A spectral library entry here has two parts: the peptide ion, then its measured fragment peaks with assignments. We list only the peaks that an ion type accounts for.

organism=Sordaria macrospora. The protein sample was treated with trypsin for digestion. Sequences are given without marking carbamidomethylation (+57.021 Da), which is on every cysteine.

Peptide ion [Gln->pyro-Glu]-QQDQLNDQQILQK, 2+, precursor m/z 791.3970
* 129.102:14 y1-H2O
* 130.086:20 y1-NH3
* 147.113:40 y1
* 212.102:8 a2
* 240.097:57 b2
* 242.148:16 int. QL
* 244.093:55 int. QD
* 257.160:17 y2-H2O
* 258.144:36 y2-NH3
* 275.171:32 y2
* 338.099:7 b3-NH3
* 355.124:55 b3
* 372.150:61 int. QDQ
* 388.255:74 y3
* 455.187:16 a4
* 465.168:8 b4-H2O
* 466.156:12 b4-NH3
* 471.220:5 int. DQLN
* 483.182:65 b4
* 485.234:5 int. QDQL
* 486.193:12 int. NDQQ
* 501.337:33 y4
* 578.252:4 b5-H2O
* 579.239:5 b5-NH3
* 596.266:36 b5
* 612.370:8 y5-NH3
* 629.399:18 y5
* 710.308:7 b6
* 740.433:12 y6-NH3
* 757.458:18 y6
* 825.337:12 b7
* 872.482:39 y7
* 969.504:15 y8-NH3
* 986.524:100 y8
* 1064.417:9 b9-NH3
* 1099.610:47 y9
* 1177.510:3 b10-NH3
* 1210.640:4 y10-NH3
Confidence: almost certain

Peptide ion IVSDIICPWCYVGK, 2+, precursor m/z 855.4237
* 129.102:4 y1-H2O
* 185.164:65 a2
* 186.123:4 y2-H2O
* 187.107:5 y2-NH3
* 199.180:5 int. II-CO
* 201.123:4 int. DI-CO
* 203.066:4 int. SD
* 204.134:20 y2
* 213.159:41 b2
* 227.176:6 int. II
* 229.118:3 int. DI
* 256.144:3 int. PW-CO
* 274.123:5 int. IC
* 284.140:6 int. PW
* 300.191:6 b3
* 302.134:9 int. VSD
* 303.202:7 y3
* 316.150:29 int. SDI
* 324.099:3 int. CY
* 342.201:4 int. DII
* 387.223:9 a4
* 397.207:8 b4-H2O
* 415.218:45 b4
* 423.167:3 int. CYV
* 429.233:26 int. SDII
* 444.169:19 int. CPW
* 466.267:12 y4
* 500.306:16 a5
* 510.290:6 b5-H2O
* 528.302:22 b5
* 604.198:5 int. CPWC
* 607.232:16 int. PWCY
* 626.297:23 y5
* 641.381:4 b6
* 706.299:14 int. PWCYV
* 812.371:6 y6
* 909.427:100 y7
* 1052.433:10 y8-NH3
* 1069.459:97 y8
* 1182.542:63 y9
* 1295.621:11 y10
* 1410.649:7 y11
* 1497.687:50 y12
Confidence: almost certain

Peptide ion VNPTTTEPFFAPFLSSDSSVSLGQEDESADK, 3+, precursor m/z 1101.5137
* 245.129:15 int. PF
* 262.139:7 y2
* 333.176:5 y3
* 358.212:7 int. PFL
* 392.197:6 int. PFF
* 420.209:16 y4
* 445.246:4 int. PFLS
* 463.235:7 int. PFFA
* 495.257:5 b5-H2O
* 530.246:11 int. PTTTE
* 549.253:9 y5
* 596.304:6 b6-H2O
* 647.307:12 int. PFLSSD
* 664.277:13 y6
* 725.348:10 b7-H2O
* 726.339:7 y14^2
* 743.356:20 b7
* 775.317:4 y7-H2O
* 793.319:16 y7
* 904.355:6 y8-NH3
* 921.391:11 y8
* 978.400:100 y9
* 1049.465:4 y20^2
* 1091.486:32 y10
* 1134.548:11 b10
* 1160.507:8 y11-H2O
* 1178.517:95 y11
* 1187.573:8 b11-H2O
* 1205.584:22 b11
* 1277.582:13 y12
* 1364.621:19 y13
* 1433.631:3 y14-H2O
* 1451.658:12 y14
* 1566.686:7 y15
* 1653.720:7 y16
* 1740.733:10 y17
* 2097.940:6 y20
Confidence: almost certain

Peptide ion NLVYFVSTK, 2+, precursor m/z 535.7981
* 84.082:2 Imm-K-NH3
* 86.097:41 Imm-L/I
* 87.056:3 a1
* 120.081:5 Imm-F
* 129.102:6 y1-H2O
* 136.076:8 Imm-Y
* 147.113:5 y1
* 185.165:5 int. LV-CO
* 200.139:100 a2
* 211.107:1 b2-NH3
* 213.160:1 int. LV
* 219.149:1 int. FV-CO
* 228.134:37 b2
* 230.149:2 y2-H2O
* 235.144:4 int. VY-CO
* 247.145:1 int. FV
* 248.160:7 y2
* 263.139:9 int. VY
* 309.190:2 b3-H2O
* 310.175:4 b3-NH3
* 311.138:10 int. YF
* 317.181:2 y3-H2O
* 327.203:17 b3
* 334.177:1 int. FVS
* 335.191:24 y3
* 410.207:15 int. VYF
* 416.251:1 y4-H2O
* 434.262:15 y4
* 497.240:1 int. YFVS
* 509.274:1 int. VYFV
* 581.330:22 y5
* 726.382:1 y6-H2O
* 744.392:49 y6
* 843.460:43 y7
Confidence: almost certain

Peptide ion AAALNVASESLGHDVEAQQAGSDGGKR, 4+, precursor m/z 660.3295
* 185.126:6 int. AL
* 200.102:8 int. AQ
* 214.118:79 b3
* 228.134:16 int. LN
* 257.125:3 int. QQ
* 285.155:7 int. NVA
* 299.170:14 int. ALN
* 299.207:9 a4
* 327.202:9 b4
* 328.161:3 int. AQQ
* 398.239:3 int. ALNV
* 417.256:25 y4
* 424.216:7 b5-NH3
* 429.707:3 y9-NH3^2
* 532.279:8 y5
* 540.318:3 b6
* 619.309:10 y6
* 676.335:87 y7
* 747.374:68 y8
* 858.400:12 y9-NH3
* 875.433:22 y9
* 1003.484:6 y10
* 1041.474:5 y21-NH3^2
* 1074.533:5 y11
* 1203.559:7 y12
* 1239.578:3 y25-H2O^2
* 1302.630:8 y13
* 1554.708:6 y15
* 1611.726:18 y16
* 2027.929:39 y20
* 2098.966:100 y21
* 2198.033:8 y22
Confidence: almost certain

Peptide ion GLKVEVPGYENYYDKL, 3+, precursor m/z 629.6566
* 132.102:8 y1
* 136.076:100 Imm-Y
* 143.118:6 a2
* 155.082:12 int. PG
* 193.097:3 int. GY-CO
* 201.122:2 int. VE-CO
* 221.091:2 int. GY
* 226.081:4 int. EN-H2O
* 229.118:6 int. VE
* 244.093:3 int. EN
* 244.129:19 int. DK
* 250.119:9 int. NY-CO
* 260.197:28 y2
* 265.119:4 int. YE-CO
* 278.113:5 int. NY
* 293.113:5 int. YE
* 318.145:11 int. PGY
* 357.213:5 y3-H2O
* 375.224:22 y3
* 380.266:10 b4-H2O
* 398.277:16 b4
* 442.163:3 int. YYD
* 447.186:16 int. PGYE
* 456.280:20 int. KVEV
* 509.310:6 b5-H2O
* 520.272:3 y4-H2O
* 527.318:33 b5
* 538.288:29 y4
* 561.228:8 int. PGYEN
* 608.373:4 b6-H2O
* 626.385:73 b6
* 701.346:14 y5
* 724.293:5 int. PGYENY
* 752.466:3 a8
* 780.462:40 b8
* 798.367:2 y6-NH3
* 815.392:27 y6
* 926.420:6 y7-H2O
* 927.406:4 y7-NH3
* 943.523:7 b9
* 1147.490:6 y9-NH3
* 1164.513:11 y9
* 1261.564:23 y10
Confidence: almost certain